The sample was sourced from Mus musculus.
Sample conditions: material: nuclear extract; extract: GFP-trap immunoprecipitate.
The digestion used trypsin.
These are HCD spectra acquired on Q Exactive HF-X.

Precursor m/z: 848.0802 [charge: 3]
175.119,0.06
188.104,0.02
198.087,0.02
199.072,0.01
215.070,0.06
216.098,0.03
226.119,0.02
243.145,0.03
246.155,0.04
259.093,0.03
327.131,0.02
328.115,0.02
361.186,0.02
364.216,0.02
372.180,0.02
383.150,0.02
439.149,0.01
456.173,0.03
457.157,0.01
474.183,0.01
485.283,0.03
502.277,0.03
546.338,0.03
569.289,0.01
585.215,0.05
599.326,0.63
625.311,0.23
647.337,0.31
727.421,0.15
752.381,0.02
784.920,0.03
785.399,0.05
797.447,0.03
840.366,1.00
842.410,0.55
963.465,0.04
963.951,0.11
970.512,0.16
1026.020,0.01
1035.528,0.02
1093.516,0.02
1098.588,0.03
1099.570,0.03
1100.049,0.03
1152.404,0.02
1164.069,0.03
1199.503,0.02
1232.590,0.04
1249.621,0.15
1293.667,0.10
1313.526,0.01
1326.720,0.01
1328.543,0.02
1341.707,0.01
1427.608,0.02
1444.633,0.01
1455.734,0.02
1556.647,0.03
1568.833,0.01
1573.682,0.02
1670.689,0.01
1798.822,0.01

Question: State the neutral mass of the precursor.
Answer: The expression (m/z − 1.00728) × 3 evaluates to 2541.219 Da.

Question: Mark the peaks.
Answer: 175.119 y1; 502.277 y5; 599.326 y6; 727.421 y7; 364.216 y7(2+); 485.283 y9(2+); 1098.588 y10; 1326.720 y12; 1455.734 y13; 1568.833 y14; 784.920 y14(2+); 970.512 y17(2+); 1099.570 y19(2+); 1164.069 y20(2+); 216.098 b2; 474.183 b4; 1444.633 b12; 1573.682 b13; 1026.020 y18-H2O(2+); 198.087 b2-H2O; 199.072 b2-NH3; 327.131 b3-H2O; 328.115 b3-NH3; 456.173 b4-H2O; 457.157 b4-NH3; 585.215 b5-H2O; 1199.503 b10-NH3; 1328.543 b11-NH3; 1427.608 b12-NH3; 1556.647 b13-NH3; 1670.689 b14-NH3; 1798.822 b15-NH3; 963.465 b16-H2O(2+); 963.951 b16-NH3(2+); 188.104 a2; 842.410 prec-NH3(3+); 243.145 int. NK; 259.093 int. EE; 372.180 int. PHH

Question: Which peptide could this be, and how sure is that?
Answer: {"QSEEEPHHLEEVENKKPGGNVR": 0.99}